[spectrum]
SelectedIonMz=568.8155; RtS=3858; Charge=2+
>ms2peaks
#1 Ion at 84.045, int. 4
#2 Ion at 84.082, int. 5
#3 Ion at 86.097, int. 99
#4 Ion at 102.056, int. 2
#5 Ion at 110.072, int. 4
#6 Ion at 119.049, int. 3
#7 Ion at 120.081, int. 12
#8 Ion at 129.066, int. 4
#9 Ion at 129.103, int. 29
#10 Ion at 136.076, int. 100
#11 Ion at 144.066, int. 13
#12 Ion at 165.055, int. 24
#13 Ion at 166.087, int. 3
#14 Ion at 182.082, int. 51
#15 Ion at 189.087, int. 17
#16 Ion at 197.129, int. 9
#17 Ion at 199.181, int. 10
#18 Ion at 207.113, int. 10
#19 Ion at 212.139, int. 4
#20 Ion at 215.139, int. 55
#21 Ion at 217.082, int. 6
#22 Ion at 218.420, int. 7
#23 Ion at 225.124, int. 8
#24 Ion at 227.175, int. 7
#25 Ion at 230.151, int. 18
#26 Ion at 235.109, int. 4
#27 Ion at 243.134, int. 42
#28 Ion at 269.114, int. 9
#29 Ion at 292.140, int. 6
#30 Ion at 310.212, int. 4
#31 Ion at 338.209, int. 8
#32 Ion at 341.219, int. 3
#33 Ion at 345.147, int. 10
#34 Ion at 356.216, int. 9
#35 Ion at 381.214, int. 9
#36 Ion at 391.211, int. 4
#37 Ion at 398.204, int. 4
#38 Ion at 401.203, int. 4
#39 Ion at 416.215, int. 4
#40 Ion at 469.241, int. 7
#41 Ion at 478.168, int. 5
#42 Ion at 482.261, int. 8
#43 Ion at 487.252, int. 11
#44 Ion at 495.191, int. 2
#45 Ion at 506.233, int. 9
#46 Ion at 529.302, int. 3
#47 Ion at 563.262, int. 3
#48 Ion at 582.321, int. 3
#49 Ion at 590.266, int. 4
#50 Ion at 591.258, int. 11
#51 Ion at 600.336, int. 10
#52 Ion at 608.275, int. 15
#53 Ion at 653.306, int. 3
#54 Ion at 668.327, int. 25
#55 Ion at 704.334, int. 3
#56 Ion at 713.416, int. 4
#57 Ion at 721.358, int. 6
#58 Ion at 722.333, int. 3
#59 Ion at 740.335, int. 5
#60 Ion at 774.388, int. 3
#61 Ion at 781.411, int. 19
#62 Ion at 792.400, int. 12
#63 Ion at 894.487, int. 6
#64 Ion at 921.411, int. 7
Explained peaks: 182.08 is y1 +Y, 381.21 is y3 +KA, 482.26 is y4 +T, 668.33 is y6 +GE, 781.41 is y7 +L, 391.21 is y7²⁺, 894.49 is y8 +I, 243.13 is b2 +EI, 356.22 is b3 +I, 235.11 is y2-H2O, 225.12 is b2-H2O, 338.21 is b3-H2O, 102.06 is a1, 215.14 is a2, 199.18 is internal-II-CO, 212.14 is internal-TK-H2O, 227.18 is internal-II, 230.15 is internal-TK, 401.20 is internal-LGET, 416.22 is internal-GETK, 84.05 is imm(E-H2O), 84.08 is imm(K-NH3), 86.10 is imm(L/I), 136.08 is imm(Y)
Peptide: EIILGETKAY (99%)
Mods: none; Formula: C52H85N11O17; Calculated monoisotopic mass: 1135.6125 Da; Share of listed intensity explained: 62%; Bonds covered: 6 of 9; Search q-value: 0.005; From protein: Tribbles homolog 2 (TRIB2, Q92519); Location: 118-127; Organism: Homo sapiens; Neutral mass: 1135.616 Da; Order not shown by the fragments: E1-I2, G5-E6, K8-A9

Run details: This sample is of Homo sapiens origin. Recorded for this sample: extract: MHC class I immunoprecipitated peptides. The experiment did not involve protease digestion of the sample. Run on orbitrap.